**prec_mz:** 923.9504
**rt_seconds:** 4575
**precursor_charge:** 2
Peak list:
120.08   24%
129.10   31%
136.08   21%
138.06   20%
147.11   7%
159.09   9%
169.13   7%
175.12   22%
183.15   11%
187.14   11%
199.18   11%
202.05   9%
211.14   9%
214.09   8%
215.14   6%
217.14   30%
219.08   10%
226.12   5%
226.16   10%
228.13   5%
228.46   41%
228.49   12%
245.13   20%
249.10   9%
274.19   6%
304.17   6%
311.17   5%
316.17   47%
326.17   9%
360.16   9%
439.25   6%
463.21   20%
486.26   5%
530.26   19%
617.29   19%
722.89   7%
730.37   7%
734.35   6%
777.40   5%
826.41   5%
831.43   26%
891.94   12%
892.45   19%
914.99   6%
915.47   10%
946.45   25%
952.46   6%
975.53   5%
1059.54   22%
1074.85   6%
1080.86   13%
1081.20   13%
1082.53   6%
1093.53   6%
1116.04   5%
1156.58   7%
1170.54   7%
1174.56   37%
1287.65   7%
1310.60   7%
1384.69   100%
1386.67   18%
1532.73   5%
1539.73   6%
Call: MLAM[+15.9949]PIDLDTLSPEER
P(correct): 99%
Mods: oxidation on M4
Calculated mass: 1845.8852 Da
Cleavages seen: 12 of 15
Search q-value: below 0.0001
Fragment matches:
- 175.12: y1
- 183.15: internal PI-28
- 187.14: internal TL-28
- 211.14: internal PI
- 215.14: internal TL
- 217.14: a2
- 219.08: internal AM[+15.9949]
- 245.13: b2
- 304.17: y2
- 316.17: b3
- 326.17: internal PID
- 463.21: b4
- 530.26: y4
- 617.29: y5
- 730.37: y6
- 891.94: p-64(2+)
- 892.45: p-64(2+)+i
- 946.45: y8
- 1059.54: y9
- 1174.56: y10
- 1287.65: y11
- 1384.69: y12

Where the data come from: The sample originates from Homo sapiens. Sample conditions: strain: HEK-293T; material: nuclear extract; extract: mNeonGreen-Trap immunoprecipitation. Protein cleavage by trypsin. The mass spectrometer used was Orbitrap Exploris 480, with HCD as the fragmentation method.